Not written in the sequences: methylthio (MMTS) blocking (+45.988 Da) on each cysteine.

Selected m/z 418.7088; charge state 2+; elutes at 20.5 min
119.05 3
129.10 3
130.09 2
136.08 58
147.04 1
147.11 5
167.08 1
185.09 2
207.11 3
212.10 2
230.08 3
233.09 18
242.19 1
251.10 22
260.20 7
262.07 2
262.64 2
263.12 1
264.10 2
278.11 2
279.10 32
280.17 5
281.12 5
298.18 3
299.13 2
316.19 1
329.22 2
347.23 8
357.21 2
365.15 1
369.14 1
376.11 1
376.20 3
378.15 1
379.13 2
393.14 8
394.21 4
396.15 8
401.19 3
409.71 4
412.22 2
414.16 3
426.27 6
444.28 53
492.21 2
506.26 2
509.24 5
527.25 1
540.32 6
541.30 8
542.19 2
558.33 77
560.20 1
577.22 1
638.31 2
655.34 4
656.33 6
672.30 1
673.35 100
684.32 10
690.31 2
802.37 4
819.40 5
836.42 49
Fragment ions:
147.11 y1
260.20 y2
347.23 y3
444.28 y4
558.33 y5
673.35 y6
279.10 b2
393.14 b3
577.22 b5
690.31 b6
129.10 y1-H2O
130.09 y1-NH3
242.19 y2-H2O
329.22 y3-H2O
426.27 y4-H2O
540.32 y5-H2O
541.30 y5-NH3
655.34 y6-H2O
656.33 y6-NH3
376.11 b3-NH3
560.20 b5-NH3
672.30 b6-H2O
251.10 a2
365.15 a3
409.71 p-H2O^2
836.42 p
167.08 int. PS-H2O
185.09 int. PS
212.10 int. NP
230.08 int. DN
280.17 int. PSL-H2O
281.12 int. NPS-H2O
298.18 int. PSL
299.13 int. NPS
412.22 int. NPSL
414.16 int. DNPS
136.08 imm Y
Candidates, best first:
1) YDNPSLK (confidence 0.99)
Molecular formula: C37H57N9O13; Precursor error: -5.4 ppm; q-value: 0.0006; Protein match: Congo red hypersensitive protein 1 (CRH1, P53301); Protein positions: 93-99; Taxon: Saccharomyces cerevisiae; Observed mass: 835.403 Da

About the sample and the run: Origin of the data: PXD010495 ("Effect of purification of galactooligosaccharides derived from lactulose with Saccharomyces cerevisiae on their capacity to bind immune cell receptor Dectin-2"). organism=Saccharomyces cerevisiae. Enzyme: trypsin. The instrument in this experiment was TripleTOF 5600.